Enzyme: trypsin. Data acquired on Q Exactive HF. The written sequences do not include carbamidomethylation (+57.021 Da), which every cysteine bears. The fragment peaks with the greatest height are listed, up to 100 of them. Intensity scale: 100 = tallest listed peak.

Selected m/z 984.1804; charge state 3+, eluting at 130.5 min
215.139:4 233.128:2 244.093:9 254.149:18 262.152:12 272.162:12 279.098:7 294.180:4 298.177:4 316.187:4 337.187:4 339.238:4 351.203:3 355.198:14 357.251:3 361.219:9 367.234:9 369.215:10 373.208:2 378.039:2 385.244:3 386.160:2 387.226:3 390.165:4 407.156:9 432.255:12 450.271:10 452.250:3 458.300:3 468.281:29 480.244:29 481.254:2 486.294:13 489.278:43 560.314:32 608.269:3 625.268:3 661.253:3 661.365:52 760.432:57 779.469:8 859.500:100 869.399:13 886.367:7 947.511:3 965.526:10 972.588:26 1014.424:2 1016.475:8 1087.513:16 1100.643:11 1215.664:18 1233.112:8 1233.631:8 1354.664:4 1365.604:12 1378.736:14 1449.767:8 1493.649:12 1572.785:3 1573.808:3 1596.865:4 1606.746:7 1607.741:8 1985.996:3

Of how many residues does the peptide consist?
A total of 28 residues.

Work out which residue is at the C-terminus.
R (arginine).

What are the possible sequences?
VATITPPVGEPYEFAYDQIVVTAGAVSR
Estimated probability: 99%

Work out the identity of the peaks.
int(TI) (215.139); int(DQ) (244.093); b_3-H2O (254.149); y_2 (262.152); b_3 (272.162); int(YD) (279.098); int(PPV) (294.180); int(TIT-H2O) (298.177); int(TIT) (316.187); int(PPVG) (351.203); a_4 (357.251); y_3 (361.219); b_4-H2O (367.234); b_4 (385.244); int(ATIT) (387.226); int(EPY) (390.165); int(YDQ) (407.156); y_4 (432.255); a_5 (458.300); b_5-H2O (468.281); int(PPVGE) (480.244); b_5 (486.294); y_5 (489.278); y_6 (560.314); int(PYEFA) (608.269); y_7 (661.365); y_8 (760.432); b_8 (779.469); y_9 (859.500); b_10-H2O (947.511); b_10 (965.526); y_10 (972.588); y_11 (1100.643); y_12 (1215.664); y_23²⁺ (1233.112); b_13 (1354.664); y_13 (1378.736); y_14 (1449.767); b_15 (1572.785); y_15 (1596.865); y_18 (1985.996)

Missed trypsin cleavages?
None present.

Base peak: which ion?
Ion y_9 is the peak at m/z 859.500: the last 9 residues (VVTAGAVSR), charge 1+.

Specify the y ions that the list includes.
y2, y3, y4, y5, y6, y7, y8, y9, y10, y11, y12, y13, y14, y15, y18 and y23.